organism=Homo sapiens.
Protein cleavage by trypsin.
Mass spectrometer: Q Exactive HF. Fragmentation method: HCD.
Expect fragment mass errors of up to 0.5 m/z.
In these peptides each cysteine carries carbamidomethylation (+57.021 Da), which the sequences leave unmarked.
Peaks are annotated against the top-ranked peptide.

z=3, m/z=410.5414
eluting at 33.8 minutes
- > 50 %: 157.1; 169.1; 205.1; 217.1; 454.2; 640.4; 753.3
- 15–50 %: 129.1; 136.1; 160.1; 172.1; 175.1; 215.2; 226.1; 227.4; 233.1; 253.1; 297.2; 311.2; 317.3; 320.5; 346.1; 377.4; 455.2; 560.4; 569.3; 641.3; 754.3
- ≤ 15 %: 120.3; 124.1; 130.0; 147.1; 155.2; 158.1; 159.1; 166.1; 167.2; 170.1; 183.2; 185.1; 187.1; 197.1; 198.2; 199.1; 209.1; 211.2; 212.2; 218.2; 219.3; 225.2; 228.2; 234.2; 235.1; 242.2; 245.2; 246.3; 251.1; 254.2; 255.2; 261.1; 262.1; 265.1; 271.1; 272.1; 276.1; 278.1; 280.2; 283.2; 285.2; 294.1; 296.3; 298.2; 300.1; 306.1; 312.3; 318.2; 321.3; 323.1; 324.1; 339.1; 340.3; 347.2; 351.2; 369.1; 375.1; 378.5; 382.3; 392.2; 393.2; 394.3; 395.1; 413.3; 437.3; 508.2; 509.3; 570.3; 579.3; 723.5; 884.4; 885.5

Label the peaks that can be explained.
454.2 is y4 | 157.1 is y1-H2O | 640.4 is y6 | 217.1 is a2 | 753.3 is y7 | 175.1 is y1 | 569.3 is y5 | 377.4 is y7++ | 346.1 is b3 | 641.3 is y6 iso1 | 317.3 is y3 | 754.3 is y7 iso1 | 455.2 is y4 iso1 | 285.2 is y5++ | 570.3 is y5 iso1 | 437.3 is y4-NH3 | 884.4 is y8 | 300.1 is y3-NH3 | 885.5 is y8 iso1

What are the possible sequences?
IMTMLADHAAR [99%]

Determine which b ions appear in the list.
b3.

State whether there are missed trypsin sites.
No, none.

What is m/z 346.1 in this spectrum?
mz=346.1; ion=b3; description=the first 3 residues (IMT), charge 1+

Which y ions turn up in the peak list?
y1, y3, y4, y5, y6, y7 and y8.